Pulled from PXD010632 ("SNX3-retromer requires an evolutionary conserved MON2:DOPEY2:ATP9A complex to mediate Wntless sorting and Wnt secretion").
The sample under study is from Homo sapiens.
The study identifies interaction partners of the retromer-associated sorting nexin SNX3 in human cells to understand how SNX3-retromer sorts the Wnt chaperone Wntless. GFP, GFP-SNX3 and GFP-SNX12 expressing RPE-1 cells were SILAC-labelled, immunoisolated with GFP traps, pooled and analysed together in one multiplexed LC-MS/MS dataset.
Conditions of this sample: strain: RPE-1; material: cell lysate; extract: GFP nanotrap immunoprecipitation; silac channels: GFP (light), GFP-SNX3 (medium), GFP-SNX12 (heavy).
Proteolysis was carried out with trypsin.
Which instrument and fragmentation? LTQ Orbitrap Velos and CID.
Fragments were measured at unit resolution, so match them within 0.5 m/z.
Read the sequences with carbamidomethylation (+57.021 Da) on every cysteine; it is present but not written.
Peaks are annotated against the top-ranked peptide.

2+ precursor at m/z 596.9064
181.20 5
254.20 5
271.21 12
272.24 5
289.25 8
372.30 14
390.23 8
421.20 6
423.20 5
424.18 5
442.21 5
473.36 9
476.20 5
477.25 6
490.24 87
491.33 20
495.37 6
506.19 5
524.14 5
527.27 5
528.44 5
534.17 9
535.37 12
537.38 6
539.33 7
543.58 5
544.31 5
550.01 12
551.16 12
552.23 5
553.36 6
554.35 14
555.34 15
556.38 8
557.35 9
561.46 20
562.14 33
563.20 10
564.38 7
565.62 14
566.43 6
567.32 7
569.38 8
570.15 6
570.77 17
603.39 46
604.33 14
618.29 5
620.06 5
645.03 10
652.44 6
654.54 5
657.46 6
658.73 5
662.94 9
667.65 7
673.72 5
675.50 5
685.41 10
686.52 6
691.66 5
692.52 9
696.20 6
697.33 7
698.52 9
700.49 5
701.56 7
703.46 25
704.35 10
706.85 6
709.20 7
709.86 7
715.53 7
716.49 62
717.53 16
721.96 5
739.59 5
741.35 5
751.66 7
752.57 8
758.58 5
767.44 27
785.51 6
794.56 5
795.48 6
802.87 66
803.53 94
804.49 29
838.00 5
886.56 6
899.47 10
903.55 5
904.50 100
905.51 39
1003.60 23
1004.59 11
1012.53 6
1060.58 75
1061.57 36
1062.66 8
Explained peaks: 181.20 is y1 +R[Label:13C(6)]; 490.24 is y4 +PVL; 603.39 is y5 +L; 716.49 is y6 +I; 803.53 is y7 +S; 904.50 is y8 +T; 1003.60 is y9 +V; 1060.58 is y10 +G; 289.25 is b3 +K[Label:2H(4)]GV; 390.23 is b4 +T; 477.25 is b5 +S; 703.46 is b7 +IL; 899.47 is b9 +PV; 1012.53 is b10 +L; 473.36 is y4-NH3; 785.51 is y7-H2O; 886.56 is y8-H2O; 271.21 is b3-H2O; 372.30 is b4-H2O; 685.41 is b7-H2O; 491.33 is y4 isotope; 604.33 is y5 isotope; 704.35 is b7 isotope; 717.53 is y6 isotope; 804.49 is y7 isotope; 905.51 is y8 isotope; 1004.59 is y9 isotope; 1061.57 is y10 isotope
Call: K[Label:2H(4)]GVTSILPVLR[Label:13C(6)]
Reliability: 0.99
Modified residues: a SILAC label on K1 and a heavy SILAC label on R11
Calculated mass: 1191.7948 Da
Precursor error: +2.9 ppm
Intensity explained: 56%
Bonds covered: 9 of 10
Protein match: Stalled ribosome sensor GCN1 (GCN1, Q92616)
Stretches of unproven order: P8-V9